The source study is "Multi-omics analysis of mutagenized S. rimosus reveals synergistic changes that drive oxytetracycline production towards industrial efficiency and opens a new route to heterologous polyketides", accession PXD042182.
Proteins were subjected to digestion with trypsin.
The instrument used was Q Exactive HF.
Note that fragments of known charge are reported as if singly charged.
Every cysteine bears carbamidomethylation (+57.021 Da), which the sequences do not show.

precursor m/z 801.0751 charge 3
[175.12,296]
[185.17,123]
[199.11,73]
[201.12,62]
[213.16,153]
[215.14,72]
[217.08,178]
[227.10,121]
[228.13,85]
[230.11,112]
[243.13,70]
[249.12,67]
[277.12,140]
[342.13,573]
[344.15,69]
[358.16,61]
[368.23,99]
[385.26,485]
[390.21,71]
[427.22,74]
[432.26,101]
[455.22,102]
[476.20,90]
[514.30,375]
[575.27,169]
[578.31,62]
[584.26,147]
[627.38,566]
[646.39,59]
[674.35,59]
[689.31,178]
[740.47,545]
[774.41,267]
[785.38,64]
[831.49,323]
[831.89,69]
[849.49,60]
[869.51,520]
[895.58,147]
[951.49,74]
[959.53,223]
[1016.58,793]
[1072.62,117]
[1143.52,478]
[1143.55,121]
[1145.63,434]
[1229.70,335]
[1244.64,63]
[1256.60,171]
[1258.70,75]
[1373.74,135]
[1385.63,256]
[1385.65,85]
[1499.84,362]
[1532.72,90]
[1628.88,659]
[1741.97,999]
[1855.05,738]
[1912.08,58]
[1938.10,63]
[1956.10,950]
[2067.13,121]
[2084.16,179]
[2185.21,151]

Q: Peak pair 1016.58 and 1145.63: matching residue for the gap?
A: A residue mass of 129.04, that of glutamate (E), matches the observed gap of 129.05.

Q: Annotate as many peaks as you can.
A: 175.12: y1 +R | 385.26: y3 +PL | 514.30: y4 +E | 627.38: y5 +I | 740.47: y6 +L | 869.51: y7 +E | 1016.58: y8 +F | 1145.63: y9 +E | 1258.70: y10 +L | 1373.74: y11 +D | 476.20: b4 | 575.27: b5 +V | 689.31: b7 +GG | 1143.52: b11 | 1256.60: b12 +L | 1385.65: b13 +E | 1532.72: b14 +F | 368.23: y3-NH3 | 344.15: b3-H2O | 785.38: b8-NH3 | 228.13: int(GGL) | 342.13: int(PED) | 358.16: int(EDL) | 390.21: int(LEF) | 455.22: int(LPED) | 584.26: int(PEDLE)

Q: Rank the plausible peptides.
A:
* SHHNVGGLPEDLEFELIEPLR (99%)